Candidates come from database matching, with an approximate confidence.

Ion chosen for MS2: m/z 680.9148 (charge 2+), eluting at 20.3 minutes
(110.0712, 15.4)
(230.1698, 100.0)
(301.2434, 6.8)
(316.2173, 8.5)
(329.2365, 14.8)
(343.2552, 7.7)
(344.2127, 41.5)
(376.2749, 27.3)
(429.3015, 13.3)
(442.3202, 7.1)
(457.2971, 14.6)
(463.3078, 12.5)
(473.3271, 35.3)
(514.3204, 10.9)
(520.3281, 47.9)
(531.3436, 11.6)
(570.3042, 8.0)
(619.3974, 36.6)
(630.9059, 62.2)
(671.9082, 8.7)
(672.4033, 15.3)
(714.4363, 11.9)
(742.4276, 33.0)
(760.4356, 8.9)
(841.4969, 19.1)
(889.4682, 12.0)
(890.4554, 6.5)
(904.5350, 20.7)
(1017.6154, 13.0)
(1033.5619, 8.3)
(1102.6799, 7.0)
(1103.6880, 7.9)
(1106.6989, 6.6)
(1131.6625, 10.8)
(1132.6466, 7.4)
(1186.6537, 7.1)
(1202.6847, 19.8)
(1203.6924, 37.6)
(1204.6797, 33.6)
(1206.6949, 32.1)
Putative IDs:
* [TMT6plex]-NLGK[Succinyl]VGSK[TMT6plex] 90%
Modifications: a TMT 6/10/11-plex tag on the N-terminus, succinylation on K4 and a TMT 6/10/11-plex tag on K8
Molecular formula: C54[13C]8H107N13[15N]2O18
Monoisotopic mass: 1359.8128 Da
Precursor mass error: +1.7 ppm
From protein: Albumin (ALB, P02768)
Position in protein: 453-460
Observed mass: 1359.815 Da
Order not fixed by the main ion series: none
Matched peaks: 376.2749 -> y1, 463.3078 -> y2, 520.3281 -> y3, 619.3974 -> y4, 904.5350 -> y6, 1017.6154 -> y7, 344.2127 -> b1, 457.2971 -> b2, 514.3204 -> b3, 742.4276 -> b4, 841.4969 -> b5, 316.2173 -> a1, 429.3015 -> a2, 714.4363 -> a4, 671.9082 -> precursor-18^2+, 672.4033 -> precursor-17^2+, 230.1698 -> whole tag

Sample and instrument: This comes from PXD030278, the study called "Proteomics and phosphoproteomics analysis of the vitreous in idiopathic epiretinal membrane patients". This one is from Homo sapiens. Recorded for this sample: material: vitreous humor. The peptides result from digestion with trypsin. The measurements used Orbitrap Exploris 480 as the mass spectrometer and HCD for fragmentation.